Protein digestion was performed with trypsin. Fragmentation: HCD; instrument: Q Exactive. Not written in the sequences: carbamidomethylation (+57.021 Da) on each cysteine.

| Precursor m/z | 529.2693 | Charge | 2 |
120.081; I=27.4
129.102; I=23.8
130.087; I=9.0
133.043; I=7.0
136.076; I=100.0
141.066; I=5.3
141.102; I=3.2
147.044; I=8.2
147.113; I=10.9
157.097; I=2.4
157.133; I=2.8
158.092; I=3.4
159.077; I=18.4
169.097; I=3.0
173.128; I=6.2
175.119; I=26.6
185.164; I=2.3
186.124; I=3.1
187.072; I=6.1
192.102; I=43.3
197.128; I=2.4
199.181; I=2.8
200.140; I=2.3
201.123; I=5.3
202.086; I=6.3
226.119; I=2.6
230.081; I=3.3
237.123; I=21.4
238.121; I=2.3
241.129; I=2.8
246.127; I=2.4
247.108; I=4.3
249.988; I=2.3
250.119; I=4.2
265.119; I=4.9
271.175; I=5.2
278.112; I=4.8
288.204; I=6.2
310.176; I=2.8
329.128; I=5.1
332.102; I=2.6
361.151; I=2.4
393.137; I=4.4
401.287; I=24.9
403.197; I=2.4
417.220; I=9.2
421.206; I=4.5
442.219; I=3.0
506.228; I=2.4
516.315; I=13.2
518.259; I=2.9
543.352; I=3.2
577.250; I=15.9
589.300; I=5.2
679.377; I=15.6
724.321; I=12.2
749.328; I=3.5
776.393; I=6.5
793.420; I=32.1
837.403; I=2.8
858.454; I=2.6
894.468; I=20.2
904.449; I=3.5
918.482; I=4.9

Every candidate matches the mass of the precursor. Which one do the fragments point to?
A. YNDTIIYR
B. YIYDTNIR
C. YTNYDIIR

Choice C (YTNYDIIR). The number of matched b and y ions is 4 for A, 3 for B and 8 for C.

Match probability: 99%
Peaks accounted for:
136.076 → immonium Y
158.092 → y1-17
175.119 → y1
237.123 → a2
247.108 → b2-18
250.119 → internal-NY-28
265.119 → b2
271.175 → y2-17
278.112 → internal-NY
288.204 → y2
361.151 → b3-18
393.137 → internal-NYD
401.287 → y3
506.228 → internal-NYDI
516.315 → y4
679.377 → y5
776.393 → y6-17
793.420 → y6
894.468 → y7